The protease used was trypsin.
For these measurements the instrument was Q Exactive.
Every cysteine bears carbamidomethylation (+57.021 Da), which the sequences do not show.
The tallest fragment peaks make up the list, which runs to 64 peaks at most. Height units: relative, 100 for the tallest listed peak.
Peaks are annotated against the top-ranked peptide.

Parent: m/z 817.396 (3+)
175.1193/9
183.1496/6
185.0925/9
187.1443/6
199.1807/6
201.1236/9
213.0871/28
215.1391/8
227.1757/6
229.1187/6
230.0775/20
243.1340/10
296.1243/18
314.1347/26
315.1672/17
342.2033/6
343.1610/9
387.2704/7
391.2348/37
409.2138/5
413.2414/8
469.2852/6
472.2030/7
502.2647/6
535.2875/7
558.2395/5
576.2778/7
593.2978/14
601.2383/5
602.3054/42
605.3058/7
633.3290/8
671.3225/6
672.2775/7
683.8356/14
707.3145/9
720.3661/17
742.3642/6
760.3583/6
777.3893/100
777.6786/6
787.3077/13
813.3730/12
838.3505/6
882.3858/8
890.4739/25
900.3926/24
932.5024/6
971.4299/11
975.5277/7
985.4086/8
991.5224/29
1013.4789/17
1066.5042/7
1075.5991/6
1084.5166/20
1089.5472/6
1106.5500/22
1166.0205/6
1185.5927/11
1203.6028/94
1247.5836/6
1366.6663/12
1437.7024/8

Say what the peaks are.
391.2348: y3 +PFK
720.3661: y6 +SNQ
777.3893: y7 +G
890.4739: y8 +L
991.5224: y9 +T
1106.5500: y10 +D
1203.6028: y11 +P
602.3054: y11^2
1366.6663: y12 +Y
683.8356: y12^2
1437.7024: y13 +A
230.0775: b3 +GGD
343.1610: b4 +I
472.2030: b5 +E
672.2775: b7 +EA
787.3077: b8 +D
900.3926: b9 +L
1013.4789: b10 +L
1084.5166: b11 +A
1247.5836: b12 +Y
502.2647: y4-NH3
760.3583: y7-NH3
1185.5927: y11-H2O
593.2978: y11-H2O^2
882.3858: b9-H2O
1066.5042: b11-H2O
315.1672: a4
185.0925: internal PD-CO
187.1443: internal TL-CO
199.1807: internal LL-CO
201.1236: internal DI-CO
213.0871: internal PD
215.1391: internal TL
227.1757: internal LL
229.1187: internal DI
243.1340: internal IE
296.1243: internal PDT-H2O
314.1347: internal PDT
342.2033: internal DLL
413.2414: internal ADLL

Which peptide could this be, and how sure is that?
1) GGDIEEADLLAYPDTLGSNQPFK (very strong, 99%)

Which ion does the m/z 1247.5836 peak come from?
Peak m/z 1247.5836 -> b12: the first 12 residues (GGDIEEADLLAY), charge 1+.

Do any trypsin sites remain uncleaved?
Missed cleavages: none.

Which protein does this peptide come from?
Membrane protein insertase YidC (yidC, A0A6L9JRY3), residues 74 to 96.